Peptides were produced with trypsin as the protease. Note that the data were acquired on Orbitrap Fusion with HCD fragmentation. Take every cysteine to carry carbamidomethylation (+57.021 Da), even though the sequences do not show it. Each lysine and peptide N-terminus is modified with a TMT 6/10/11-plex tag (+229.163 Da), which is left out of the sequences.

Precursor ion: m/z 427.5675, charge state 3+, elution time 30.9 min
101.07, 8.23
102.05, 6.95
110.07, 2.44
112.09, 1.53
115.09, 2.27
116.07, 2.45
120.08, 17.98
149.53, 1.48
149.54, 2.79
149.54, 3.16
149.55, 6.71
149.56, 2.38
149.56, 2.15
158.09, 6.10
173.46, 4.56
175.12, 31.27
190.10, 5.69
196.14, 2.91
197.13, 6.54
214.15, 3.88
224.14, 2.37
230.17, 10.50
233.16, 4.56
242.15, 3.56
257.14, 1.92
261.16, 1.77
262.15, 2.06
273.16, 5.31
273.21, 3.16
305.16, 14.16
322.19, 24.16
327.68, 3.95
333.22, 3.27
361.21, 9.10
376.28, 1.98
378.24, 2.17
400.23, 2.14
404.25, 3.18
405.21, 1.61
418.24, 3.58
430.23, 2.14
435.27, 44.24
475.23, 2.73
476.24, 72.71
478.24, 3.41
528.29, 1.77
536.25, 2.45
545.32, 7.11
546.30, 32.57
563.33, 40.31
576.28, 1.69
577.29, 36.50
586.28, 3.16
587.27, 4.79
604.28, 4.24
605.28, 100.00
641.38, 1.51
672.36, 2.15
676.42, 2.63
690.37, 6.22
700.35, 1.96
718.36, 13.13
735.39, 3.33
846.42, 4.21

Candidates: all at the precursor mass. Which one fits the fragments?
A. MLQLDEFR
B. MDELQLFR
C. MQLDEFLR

Pick B, MDELQLFR. Matched fragment ions of the b and y series: 3 for A, 10 for B and 4 for C.

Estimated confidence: firm
Peak assignments: 175.12: y1, 322.19: y2, 435.27: y3, 563.33: y4, 676.42: y5, 361.21: b1, 476.24: b2, 605.28: b3, 718.36: b4, 846.42: b5, 158.09: y1-NH3, 305.16: y2-NH3, 418.24: y3-NH3, 545.32: y4-H2O, 546.30: y4-NH3, 587.27: b3-H2O, 700.35: b4-H2O, 333.22: a1, 577.29: a3, 690.37: a4, 214.15: internal-LQ-CO, 233.16: internal-LF-CO, 242.15: internal-LQ, 261.16: internal-LF, 101.07: immonium Q, 102.05: immonium E, 112.09: immonium R-NH3, 120.08: immonium F, 230.17: tag ion